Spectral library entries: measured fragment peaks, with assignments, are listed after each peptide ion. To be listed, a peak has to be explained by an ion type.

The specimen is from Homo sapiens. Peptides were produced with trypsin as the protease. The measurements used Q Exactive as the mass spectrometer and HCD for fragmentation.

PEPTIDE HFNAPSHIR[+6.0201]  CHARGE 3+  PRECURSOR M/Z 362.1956
110.072[999] "imm H"
120.081[509] "imm F"
158.092[53] "internal-NA-CO"
164.113[15] "y1-NH3"
181.139[172] "y1"
186.088[19] "internal-NA"
216.145[118] "y3++"
225.099[60] "internal-SH"
234.124[34] "internal-FN-CO"
251.151[68] "y4-NH3++"
257.140[122] "a2"
259.662[18] "y4++"
262.119[102] "internal-FN"
277.197[24] "y2-NH3"
285.134[168] "b2"
294.223[157] "y2"
299.181[21] "y5-H2O++"
308.188[126] "y5++"
333.156[19] "internal-FNA"
338.183[21] "internal-SHI"
343.705[34] "y6++"
356.192[48] "precursor-H2O+++"
356.526[49] "precursor-H2O+++ isotope"
381.167[222] "b3-H2O"
399.178[170] "b3"
414.255[33] "y3-NH3"
431.283[191] "y3"
442.223[42] "a4"
470.215[280] "b4"
500.304[50] "y4-H2O"
501.292[26] "y4-NH3"
518.315[284] "y4"
597.355[40] "y5-H2O"
598.345[27] "y5-NH3"
615.368[249] "y5"
654.302[29] "b6"
686.405[52] "y6"
800.448[34] "y7"
Confidence: near certain, 99%